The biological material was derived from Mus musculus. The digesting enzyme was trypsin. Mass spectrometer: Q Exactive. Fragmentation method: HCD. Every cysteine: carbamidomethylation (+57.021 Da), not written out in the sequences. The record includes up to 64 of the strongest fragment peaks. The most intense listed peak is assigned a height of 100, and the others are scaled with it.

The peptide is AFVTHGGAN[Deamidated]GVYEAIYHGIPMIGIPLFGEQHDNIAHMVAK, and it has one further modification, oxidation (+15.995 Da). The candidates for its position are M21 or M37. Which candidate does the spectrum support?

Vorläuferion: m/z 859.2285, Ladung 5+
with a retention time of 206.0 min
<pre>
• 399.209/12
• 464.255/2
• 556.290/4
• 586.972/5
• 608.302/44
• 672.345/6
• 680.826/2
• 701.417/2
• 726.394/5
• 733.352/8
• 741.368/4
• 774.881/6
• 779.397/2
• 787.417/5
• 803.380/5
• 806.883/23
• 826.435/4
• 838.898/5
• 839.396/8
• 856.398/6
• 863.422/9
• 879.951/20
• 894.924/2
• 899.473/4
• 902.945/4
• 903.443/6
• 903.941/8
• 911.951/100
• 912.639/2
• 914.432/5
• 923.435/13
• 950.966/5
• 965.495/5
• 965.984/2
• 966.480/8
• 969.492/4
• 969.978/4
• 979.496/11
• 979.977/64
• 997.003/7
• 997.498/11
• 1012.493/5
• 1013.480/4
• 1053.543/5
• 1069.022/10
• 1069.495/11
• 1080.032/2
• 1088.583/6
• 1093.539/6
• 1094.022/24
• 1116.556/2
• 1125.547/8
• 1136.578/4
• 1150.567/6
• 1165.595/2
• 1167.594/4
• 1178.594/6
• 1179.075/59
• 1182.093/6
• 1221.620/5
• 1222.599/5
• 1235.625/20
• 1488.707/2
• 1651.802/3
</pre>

The modification lies on M37, hence AFVTHGGAN[Deamidated]GVYEAIYHGIPMIGIPLFGEQHDNIAHM[Oxidation]VAK. The modification must be on M37, not on M21, to fit y16^3 at 608.302, y16^2 at 911.951 and b23^2 at 1179.075.

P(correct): 0.98
Peaks accounted for:
y4: 464.255
y6: 672.345
y8: 899.473
y13^2: 733.352
y14^2: 806.883
y15^2: 863.422
y16^2: 911.951
y16^3: 608.302
y18^2: 997.003
y19^2: 1053.543
y21^2: 1167.594
b5: 556.290
b8: 741.368
b9: 856.398
b11: 1012.493
b15: 1488.707
b17^2: 894.924
b18^2: 923.435
b19^2: 979.977
b21^2: 1094.022
b22^2: 1150.567
b23^2: 1179.075
b24^2: 1235.625
b31^3: 1093.539
y14-CH4SO^2: 774.881
y16-CH4SO^2: 879.951
y16-H2O^2: 902.945
y16-NH3^2: 903.443
b18-H2O^2: 914.432
int GIPM: 399.209
y16-NH3^2 M+1: 903.941
y18^2 M+1: 997.498